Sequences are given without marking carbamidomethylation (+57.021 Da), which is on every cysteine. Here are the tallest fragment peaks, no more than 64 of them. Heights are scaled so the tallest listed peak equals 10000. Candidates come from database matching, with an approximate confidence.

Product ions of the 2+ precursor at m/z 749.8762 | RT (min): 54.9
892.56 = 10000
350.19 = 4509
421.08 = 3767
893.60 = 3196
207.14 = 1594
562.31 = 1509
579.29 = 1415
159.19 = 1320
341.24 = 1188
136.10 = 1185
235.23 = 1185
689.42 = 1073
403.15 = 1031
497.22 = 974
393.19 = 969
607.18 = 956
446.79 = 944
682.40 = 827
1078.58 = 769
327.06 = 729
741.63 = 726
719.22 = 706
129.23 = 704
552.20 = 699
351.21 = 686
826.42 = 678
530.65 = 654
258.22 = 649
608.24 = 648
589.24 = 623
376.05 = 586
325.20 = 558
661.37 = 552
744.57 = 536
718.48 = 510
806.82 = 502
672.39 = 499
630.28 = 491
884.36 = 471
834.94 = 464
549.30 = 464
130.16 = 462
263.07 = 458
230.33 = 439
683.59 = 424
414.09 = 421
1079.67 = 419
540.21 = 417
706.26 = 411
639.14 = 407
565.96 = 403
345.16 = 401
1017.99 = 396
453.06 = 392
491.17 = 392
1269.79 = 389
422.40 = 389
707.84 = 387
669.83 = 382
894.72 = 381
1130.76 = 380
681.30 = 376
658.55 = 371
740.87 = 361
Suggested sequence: SFDAWPINAGVHGK
Match confidence: very high
Mods: none
Precursor mass error: +0.9 ppm
Cleavages seen: 7 of 13
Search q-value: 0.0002
Species: Methylorubrum extorquens
Neutral mass: 1497.738 Da
Residues the ladder does not order: S1-F2, P6-I7, N8-A9, G10-V11, H12-K14
Peak labels: y3 (341.24), y5 (497.22), y7 (682.40), y9 (892.56), y9^2+ (446.79), y10 (1078.58), b2 (235.23), b3 (350.19), b4 (421.08), b5 (607.18), y1-H2O (129.23), b4-H2O (403.15), b5-H2O (589.24), a2 (207.14), a4 (393.19), a5 (579.29), parent-H2O^2+ (740.87), Imm-W (159.19), b3 isotope (351.21), y7 isotope (683.59), y9 isotope (893.60), y10 isotope (1079.67)

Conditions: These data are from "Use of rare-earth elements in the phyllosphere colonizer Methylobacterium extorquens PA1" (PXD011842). organism=Methylorubrum extorquens PA1. Sample conditions: strain: PA1; material: bacterial cells; setting: in planta (Arabidopsis thaliana phyllosphere). Digest: trypsin. The instrument was Orbitrap Fusion, and the fragmentation method was HCD. Fragment m/z values are accurate only to about 0.5.